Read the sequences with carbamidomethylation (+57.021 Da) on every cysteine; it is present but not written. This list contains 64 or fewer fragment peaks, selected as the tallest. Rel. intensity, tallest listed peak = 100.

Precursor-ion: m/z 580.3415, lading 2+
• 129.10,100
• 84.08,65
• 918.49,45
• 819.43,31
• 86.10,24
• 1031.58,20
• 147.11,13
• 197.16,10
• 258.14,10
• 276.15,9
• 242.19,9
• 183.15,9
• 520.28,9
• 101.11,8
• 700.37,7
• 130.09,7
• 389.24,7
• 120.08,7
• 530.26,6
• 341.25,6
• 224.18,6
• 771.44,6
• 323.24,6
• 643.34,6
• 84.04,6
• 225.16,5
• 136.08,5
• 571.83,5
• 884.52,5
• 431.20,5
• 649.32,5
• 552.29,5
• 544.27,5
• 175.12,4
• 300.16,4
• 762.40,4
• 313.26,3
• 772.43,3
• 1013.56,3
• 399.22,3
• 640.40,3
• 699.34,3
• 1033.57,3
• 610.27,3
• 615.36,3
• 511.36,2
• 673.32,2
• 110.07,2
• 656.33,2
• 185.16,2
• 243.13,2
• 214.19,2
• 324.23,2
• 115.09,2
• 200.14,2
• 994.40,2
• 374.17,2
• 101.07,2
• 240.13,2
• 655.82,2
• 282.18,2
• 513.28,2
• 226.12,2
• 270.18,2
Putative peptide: KLVGLEMIEK
Chance of being right: 0.99
Monoisotopic mass: 1158.6682 Da
Error: +0.2 ppm
Share of listed intensity explained: 81%
Cleavages seen: 9 of 9
Source protein: Aminomethyltransferase (gcvT, A0ABN3ZFM5)
Precursor neutral mass: 1158.668 Da
Residues whose order the peaks leave open: none
Annotation: 129.10 (y1-H2O); 84.08 (imm(K-NH3)); 918.49 (y8); 819.43 (y7); 86.10 (imm(L/I)); 1031.58 (y9); 147.11 (y1); 258.14 (y2-H2O); 276.15 (y2); 242.19 (b2); 520.28 (y4); 101.11 (a1); 130.09 (y1-NH3); 389.24 (y3); 341.25 (b3); 224.18 (b2-H2O); 771.44 (b7); 323.24 (b3-H2O); 84.04 (imm(E-H2O)); 225.16 (b2-NH3); 571.83 (p-NH3^2); 884.52 (b8); 431.20 (GLEM internal); 649.32 (y5); 300.16 (GLE internal); 762.40 (y6); 313.26 (a3); 1013.56 (b9); 399.22 (VGLE internal); 640.40 (b6); 511.36 (b5); 243.13 (LE internal); 214.19 (a2); 324.23 (b3-NH3); 374.17 (LEM internal); 270.18 (LVG internal)

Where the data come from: Material from Bacillus atrophaeus ATCC 9372 was analysed. Experimental condition: strain: ATCC 9372; material: spores; extract: SDS-PAGE single band, trypsin digest. The proteins underwent trypsin digestion. The instrument used was Q Exactive HF.